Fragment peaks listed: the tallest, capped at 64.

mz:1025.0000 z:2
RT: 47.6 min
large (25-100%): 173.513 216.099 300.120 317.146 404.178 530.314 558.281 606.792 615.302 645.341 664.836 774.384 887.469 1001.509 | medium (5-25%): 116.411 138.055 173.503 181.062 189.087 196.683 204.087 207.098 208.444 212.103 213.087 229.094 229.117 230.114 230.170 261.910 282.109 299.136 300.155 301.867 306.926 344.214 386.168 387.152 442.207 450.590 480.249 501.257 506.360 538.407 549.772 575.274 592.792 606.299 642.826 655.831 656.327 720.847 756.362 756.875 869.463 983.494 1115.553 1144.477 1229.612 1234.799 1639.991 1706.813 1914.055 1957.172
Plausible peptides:
- (tmt)-NSVDELNNNVEAVSQTS (very high)
Chemical formula: C80[13C]4H138N23[15N]O35
Protein match: Fibrinogen beta chain (FGB, P02675)
Annotation: y2-H2O+ = 189.087 | y2+ = 207.098 | whole tag = 230.170 | VEA internal = 300.155 | y3-H2O+ = 317.146 | b1+ = 344.214 | y4-H2O+ = 404.178 | NNNV internal = 442.207 | b3+ = 530.314 | y6-NH3+ = 575.274 | b4+ = 645.341 | b5+ = 774.384 | b6-H2O+ = 869.463 | b6+ = 887.469 | b7-H2O+ = 983.494 | b7+ = 1001.509 | b8+ = 1115.553

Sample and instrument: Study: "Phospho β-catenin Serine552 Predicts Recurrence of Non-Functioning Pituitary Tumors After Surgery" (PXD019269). The material is from Homo sapiens. Experimental condition: material: pituitary tumour tissue; clinical group: non-functioning pituitary tumour; extract: TiO2 phosphopeptide enrichment; tmt channels: non-invasive/non-recurrent (126), invasive (127, 129), recurrent (130); fraction: bRPLC fraction 6. Digestion of the proteins employed trypsin. Precursors were fragmented using HCD; instrument: LTQ Orbitrap.